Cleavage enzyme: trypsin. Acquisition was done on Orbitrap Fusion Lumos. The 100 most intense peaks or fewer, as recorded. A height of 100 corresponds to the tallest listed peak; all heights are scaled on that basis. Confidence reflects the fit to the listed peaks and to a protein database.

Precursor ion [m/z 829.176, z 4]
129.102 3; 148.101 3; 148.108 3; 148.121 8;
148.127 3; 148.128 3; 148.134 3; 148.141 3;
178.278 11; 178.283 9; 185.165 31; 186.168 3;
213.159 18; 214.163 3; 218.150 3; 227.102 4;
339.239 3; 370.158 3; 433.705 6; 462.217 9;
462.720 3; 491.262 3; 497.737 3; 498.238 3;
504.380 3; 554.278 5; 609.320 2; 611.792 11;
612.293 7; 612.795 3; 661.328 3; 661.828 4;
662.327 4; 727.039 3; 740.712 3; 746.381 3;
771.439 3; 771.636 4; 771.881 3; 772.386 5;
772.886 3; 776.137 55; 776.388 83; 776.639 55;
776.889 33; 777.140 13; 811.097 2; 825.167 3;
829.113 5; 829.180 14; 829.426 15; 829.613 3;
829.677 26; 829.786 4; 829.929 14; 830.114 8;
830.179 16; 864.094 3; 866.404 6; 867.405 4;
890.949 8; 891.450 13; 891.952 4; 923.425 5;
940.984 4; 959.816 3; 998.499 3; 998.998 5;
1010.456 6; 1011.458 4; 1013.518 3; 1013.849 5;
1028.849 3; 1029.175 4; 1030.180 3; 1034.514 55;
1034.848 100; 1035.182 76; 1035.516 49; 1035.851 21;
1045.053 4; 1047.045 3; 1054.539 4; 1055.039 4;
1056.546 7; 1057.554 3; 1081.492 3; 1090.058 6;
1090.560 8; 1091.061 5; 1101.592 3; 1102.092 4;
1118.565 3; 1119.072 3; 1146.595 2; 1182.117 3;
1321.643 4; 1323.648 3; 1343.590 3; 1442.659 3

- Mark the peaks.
  129.102 [y1-H2O+], 185.165 [a2+], 186.168 [a2+ M+1], 213.159 [b2+], 214.163 [b2+ M+1], 218.150 [y2+], 339.239 [int PLK], 433.705 [y7++], 462.217 [y8++], 462.720 [y8++ M+1], 727.039 [y20+++], 776.137 [y28++++], 776.388 [y28++++ M+1], 776.639 [y28++++ M+2], 776.889 [y28++++ M+3], 829.180 [p++++], 829.426 [p++++ M+1], 829.677 [p++++ M+2], 829.929 [p++++ M+3], 866.404 [y7+], 867.405 [y7+ M+1], 890.949 [y16++], 891.450 [y16++ M+1], 891.952 [y16++ M+2], 923.425 [y8+], 1010.456 [y9+], 1011.458 [y9+ M+1], 1034.514 [y28+++], 1034.848 [y28+++ M+1], 1035.182 [y28+++ M+2], 1035.516 [y28+++ M+3], 1054.539 [y19++], 1055.039 [y19++ M+1], 1081.492 [y10+], 1090.058 [y20++], 1090.560 [y20++ M+1], 1091.061 [y20++ M+2], 1146.595 [y21++], 1182.117 [y22++], 1343.590 [y12+], 1442.659 [y13+]

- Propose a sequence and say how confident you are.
  LVPEVM(ox)EHALALDVPLKVDFASGPSWYDAK
How sure: 0.99